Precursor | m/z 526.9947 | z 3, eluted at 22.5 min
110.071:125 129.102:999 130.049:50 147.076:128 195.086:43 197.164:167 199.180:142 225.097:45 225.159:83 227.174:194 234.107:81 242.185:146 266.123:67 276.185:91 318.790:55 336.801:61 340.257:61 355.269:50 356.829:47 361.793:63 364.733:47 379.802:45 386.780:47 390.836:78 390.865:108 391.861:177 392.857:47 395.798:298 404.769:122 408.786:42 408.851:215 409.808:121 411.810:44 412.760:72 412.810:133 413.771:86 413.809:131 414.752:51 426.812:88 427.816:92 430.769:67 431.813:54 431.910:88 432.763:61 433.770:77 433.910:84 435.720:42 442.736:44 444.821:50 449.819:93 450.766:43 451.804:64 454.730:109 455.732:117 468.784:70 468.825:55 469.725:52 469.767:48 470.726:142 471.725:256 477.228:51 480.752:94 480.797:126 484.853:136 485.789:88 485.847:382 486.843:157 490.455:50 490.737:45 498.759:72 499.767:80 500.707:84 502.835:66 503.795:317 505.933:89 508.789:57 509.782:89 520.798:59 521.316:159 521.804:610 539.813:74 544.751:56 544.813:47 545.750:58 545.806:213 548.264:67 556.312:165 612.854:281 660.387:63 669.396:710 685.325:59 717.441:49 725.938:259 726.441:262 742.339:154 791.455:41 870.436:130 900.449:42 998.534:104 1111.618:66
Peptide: KIIIIKKGHAKDSQ (very strong)
PTMs: none | Chemical formula: C71H127N21O19 | Precursor error: +0.4 ppm | Bonds covered: 12 of 13 | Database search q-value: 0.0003 | Source protein: Insulin-like growth factor-binding protein 3 (IGFBP3, P17936) | Position in protein: 171-184 | Species: Homo sapiens | Residues the ladder does not order: K11-D12
Explained peaks: 110.071 -> imm(H); 130.049 -> y(1)-NH3; 147.076 -> y(1); 225.159 -> b(2)-NH3; 234.107 -> y(2); 242.185 -> b(2); 266.123 -> y(5)-NH3++; 340.257 -> int III; 355.269 -> b(3); 435.720 -> y(8)++; 477.228 -> y(4); 499.767 -> y(9)++; 521.316 -> parent-NH3+++; 548.264 -> y(5); 556.312 -> y(10)++; 612.854 -> y(11)++; 660.387 -> y(12)-H2O++; 669.396 -> y(12)++; 685.325 -> y(6); 725.938 -> y(13)++; 726.441 -> y(13)++ isotope; 742.339 -> y(7); 870.436 -> y(8); 998.534 -> y(9); 1111.618 -> y(10)

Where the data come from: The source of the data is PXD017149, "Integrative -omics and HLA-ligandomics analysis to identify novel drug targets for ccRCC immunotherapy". This one is from Homo sapiens. Sample details: material: tumor tissue; clinical group: clear cell renal cell carcinoma; extract: HLA class II peptides (Tü39 and L243 immunoprecipitation). A protease was not used on the sample before the peptides were measured. Mass spectrometer: LTQ Orbitrap. Fragmentation method: HCD.